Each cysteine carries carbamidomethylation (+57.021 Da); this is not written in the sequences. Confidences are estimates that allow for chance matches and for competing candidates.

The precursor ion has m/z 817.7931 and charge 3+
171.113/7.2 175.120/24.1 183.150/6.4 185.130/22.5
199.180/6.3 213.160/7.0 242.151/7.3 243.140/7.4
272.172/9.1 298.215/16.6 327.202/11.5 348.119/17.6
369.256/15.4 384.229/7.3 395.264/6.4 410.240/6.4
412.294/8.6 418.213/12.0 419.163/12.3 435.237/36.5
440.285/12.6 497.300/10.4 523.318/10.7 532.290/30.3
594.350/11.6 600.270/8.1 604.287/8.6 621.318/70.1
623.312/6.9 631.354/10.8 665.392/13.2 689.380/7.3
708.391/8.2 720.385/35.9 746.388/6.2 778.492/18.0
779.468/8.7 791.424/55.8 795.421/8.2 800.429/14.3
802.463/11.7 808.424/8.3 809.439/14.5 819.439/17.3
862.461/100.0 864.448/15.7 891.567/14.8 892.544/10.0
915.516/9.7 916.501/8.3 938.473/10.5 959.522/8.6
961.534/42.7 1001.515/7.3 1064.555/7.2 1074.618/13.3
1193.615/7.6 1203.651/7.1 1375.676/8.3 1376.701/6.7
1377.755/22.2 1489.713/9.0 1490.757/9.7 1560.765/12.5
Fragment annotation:
175.120,y1
435.237,y3
621.318,y4
720.385,y5
791.424,y6
862.461,y7
961.534,y8
1074.618,y9
1203.651,y10
1375.676,y12
1560.765,y14
185.130,b2
298.215,b3
369.256,b4
440.285,b5
497.300,b6
594.350,b7
665.392,b8
778.492,b9
891.567,b10
1377.755,b15
418.213,y3-NH3
604.287,y4-NH3
412.294,a5
171.113,int(VA)
213.160,int(LV)
242.151,int(VAA)
395.264,int(PALI)
Proposed sequence: ALLAAGPALIANGDELVAAVWPYR
How sure: 99%
Monoisotopic mass: 2450.3322 Da
Bonds covered: 19 of 23
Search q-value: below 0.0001
Source protein: Endoplasmic reticulum transmembrane helix translocase (ATP13A1, Q9HD20)
Protein positions: 34-57
Organism: Homo sapiens
Observed mass: 2450.357 Da

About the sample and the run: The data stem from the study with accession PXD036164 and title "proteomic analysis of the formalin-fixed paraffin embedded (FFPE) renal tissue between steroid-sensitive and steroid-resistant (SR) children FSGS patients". The sample was sourced from Homo sapiens. Sample details: material: kidney biopsy, formalin-fixed paraffin-embedded; clinical group: focal segmental glomerulosclerosis (children). The digesting enzyme was trypsin. Setup: Q Exactive HF, HCD.